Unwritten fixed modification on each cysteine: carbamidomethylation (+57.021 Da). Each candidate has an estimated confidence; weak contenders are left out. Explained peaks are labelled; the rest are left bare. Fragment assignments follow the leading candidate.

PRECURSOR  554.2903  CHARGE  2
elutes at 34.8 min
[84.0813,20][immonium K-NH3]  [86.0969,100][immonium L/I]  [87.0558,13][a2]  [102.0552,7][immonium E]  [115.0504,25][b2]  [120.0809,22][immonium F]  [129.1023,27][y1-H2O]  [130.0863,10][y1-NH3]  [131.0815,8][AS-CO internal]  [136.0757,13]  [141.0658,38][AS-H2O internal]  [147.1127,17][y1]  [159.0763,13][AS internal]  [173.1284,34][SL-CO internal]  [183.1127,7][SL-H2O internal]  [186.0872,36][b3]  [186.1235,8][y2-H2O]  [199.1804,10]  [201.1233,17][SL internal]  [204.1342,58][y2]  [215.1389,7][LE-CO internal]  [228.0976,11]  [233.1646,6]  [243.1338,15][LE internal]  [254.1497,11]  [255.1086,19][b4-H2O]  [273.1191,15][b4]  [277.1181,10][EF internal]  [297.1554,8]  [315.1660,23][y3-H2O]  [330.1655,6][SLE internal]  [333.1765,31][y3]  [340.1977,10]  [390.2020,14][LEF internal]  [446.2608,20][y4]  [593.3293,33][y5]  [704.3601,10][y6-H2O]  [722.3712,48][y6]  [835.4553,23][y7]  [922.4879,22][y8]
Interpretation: GGASLEFLEGK
Estimated confidence: firm
Lower-ranked matches: n/a
PTMs: none
Chemical formula: C49H78N12O17
Calculated monoisotopic mass: 1106.5608 Da
Precursor error: +4.7 ppm
Intensity explained: 92%
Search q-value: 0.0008
Specificity: one end was not made by the enzyme
Residues whose order the peaks leave open: none

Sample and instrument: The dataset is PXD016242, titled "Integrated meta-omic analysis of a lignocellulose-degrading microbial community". Recorded for this sample: organism: SEM1b microbial consortium (Ruminiclostridium thermocellum, Coprothermobacter proteolyticus, Methanothermobacter thermautotrophicus and others); material: cells from culture; medium: spruce cellulose medium; time: 23 h. Proteins were proteolysed with trypsin. Spectra from Q Exactive, fragmentation method HCD.